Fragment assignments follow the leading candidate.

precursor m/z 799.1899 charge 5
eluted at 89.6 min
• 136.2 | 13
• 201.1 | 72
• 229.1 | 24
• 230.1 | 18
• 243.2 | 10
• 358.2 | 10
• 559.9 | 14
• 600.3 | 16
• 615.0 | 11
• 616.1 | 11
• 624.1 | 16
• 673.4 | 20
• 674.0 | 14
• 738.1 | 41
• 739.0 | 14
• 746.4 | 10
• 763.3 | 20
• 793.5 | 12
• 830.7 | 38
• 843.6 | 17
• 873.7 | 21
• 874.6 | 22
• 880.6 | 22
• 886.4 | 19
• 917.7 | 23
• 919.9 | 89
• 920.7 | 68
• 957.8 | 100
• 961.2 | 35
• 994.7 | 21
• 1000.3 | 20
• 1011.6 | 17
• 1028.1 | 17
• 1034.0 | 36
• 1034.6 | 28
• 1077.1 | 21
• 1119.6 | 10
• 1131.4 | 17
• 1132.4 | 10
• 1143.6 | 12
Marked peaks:
y7	873.7
y10^2 +SSA	559.9
y11^2 +Q	624.1
y12^2 +V	673.4
y13^2 +E	738.1
y15^2 +GQ	830.7
y17^2 +SS	917.7
y18^2 +S	961.2
y21^2 +HEV	1143.6
y23^3 +IE	843.6
y24^3 +Q	886.4
y25^3 +T	919.9
y26^3 +I	957.8
y27^3 +Q	1000.3
y28^3 +T	1034.0
y30^3 +YE	1131.4
b2 +DI	229.1
b3 +E	358.2
b5 +NQ	600.3
b6 +Y	763.3
b6-NH3	746.4
a2	201.1
y29^3 or b29-H2O^3	1077.1
imm(Y)	136.2
Suggested sequence: DIENQYETQITQIEHEVSSSGQEVQSSAKEVTQLR with an M+1 precursor [90%]
PTMs: none; Chemical formula: C166H268N48O66; Explained intensity: 70%; Protein: Keratin, type I cytoskeletal 9 (KRT9, P35527); Protein positions: 340-374; Residues whose order the peaks leave open: D1-I2, N4-Q5, I13-E14, H15-V17, G21-Q22, S26-A28, K29-R35

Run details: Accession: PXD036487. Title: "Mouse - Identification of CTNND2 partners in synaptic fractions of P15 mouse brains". The sample material stems from Mus musculus. Sample conditions: strain: Swiss; material: brain synaptic membrane fraction; time: postnatal day 15. Cleaved with trypsin. For these measurements the instrument was Orbitrap Fusion and fragmentation was done by HCD. Low-resolution MS/MS; allow 0.5 m/z on fragment masses.